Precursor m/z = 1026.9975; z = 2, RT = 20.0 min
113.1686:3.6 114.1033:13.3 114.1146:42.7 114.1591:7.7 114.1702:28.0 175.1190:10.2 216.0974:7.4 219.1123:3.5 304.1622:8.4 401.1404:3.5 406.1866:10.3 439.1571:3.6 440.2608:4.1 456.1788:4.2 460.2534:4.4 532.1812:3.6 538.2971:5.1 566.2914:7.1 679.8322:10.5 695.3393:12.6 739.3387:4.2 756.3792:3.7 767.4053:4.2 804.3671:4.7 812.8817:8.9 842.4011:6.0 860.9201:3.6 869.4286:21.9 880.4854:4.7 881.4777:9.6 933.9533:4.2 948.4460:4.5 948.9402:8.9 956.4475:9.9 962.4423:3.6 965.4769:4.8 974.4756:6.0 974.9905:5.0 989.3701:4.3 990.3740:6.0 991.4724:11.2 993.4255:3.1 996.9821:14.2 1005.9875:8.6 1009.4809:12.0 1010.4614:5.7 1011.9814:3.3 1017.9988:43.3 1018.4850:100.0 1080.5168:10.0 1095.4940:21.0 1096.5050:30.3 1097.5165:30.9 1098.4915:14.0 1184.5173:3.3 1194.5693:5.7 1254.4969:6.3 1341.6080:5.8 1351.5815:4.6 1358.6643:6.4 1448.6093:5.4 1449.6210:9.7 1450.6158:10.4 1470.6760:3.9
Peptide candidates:
1. VSELHEFNPMLGHRGC[Propionamide]R 75%
2. none of these 25%
Neutral mass: 2051.980 Da
Annotation:
175.1190: y1
406.1866: y3
756.3792: y6
1358.6643: y11
679.8322: y11^2
812.8817: y13^2
869.4286: y14^2
933.9533: y15^2
566.2914: b5
695.3393: b6
842.4011: b7
956.4475: b8
1184.5173: b10
739.3387: y6-NH3
1080.5168: y9-NH3
1194.5693: y10-NH3
1341.6080: y11-NH3
1470.6760: y12-NH3
804.3671: y13-NH3^2
860.9201: y14-NH3^2
538.2971: a5
1017.9988: precursor-H2O^2
1018.4850: precursor-NH3^2

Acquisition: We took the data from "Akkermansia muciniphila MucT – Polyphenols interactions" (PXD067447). The sample was obtained from Akkermansia muciniphila ATCC BAA-835. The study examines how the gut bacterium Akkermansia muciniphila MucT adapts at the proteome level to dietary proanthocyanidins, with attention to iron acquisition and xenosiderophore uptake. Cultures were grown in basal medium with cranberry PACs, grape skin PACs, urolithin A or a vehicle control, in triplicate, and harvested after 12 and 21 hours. Cleavage enzyme: trypsin. The measurements used Orbitrap Exploris 480 as the mass spectrometer and HCD for fragmentation.